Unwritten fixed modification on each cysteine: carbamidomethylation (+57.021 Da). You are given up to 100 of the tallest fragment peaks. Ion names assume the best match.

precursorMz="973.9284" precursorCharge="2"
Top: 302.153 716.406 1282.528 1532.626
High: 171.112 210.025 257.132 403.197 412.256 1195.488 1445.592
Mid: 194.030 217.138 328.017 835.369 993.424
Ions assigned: y7 at 835.37, y9 at 993.42, y11 at 1195.49, y12 at 1282.53, y13 at 1445.59, y14 at 1532.63, b2 at 171.11, b3 at 302.15, internal AMIS at 403.20
Shortlist: {"VAMISYSSDSASDEEVEK": 0.90}
Mods: none | Formula: C80H127N19O35S | Error: -2.1 ppm | Organism: Pseudomonas putida | Neutral mass: 1945.842 Da | Order not fixed by the main ion series: V1-A2, S8-D9, S10-A11, S12-K18

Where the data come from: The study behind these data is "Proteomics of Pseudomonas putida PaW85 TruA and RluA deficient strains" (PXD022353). Species: Pseudomonas putida KT2440. The protease here was trypsin. Source instrument: LTQ Orbitrap XL.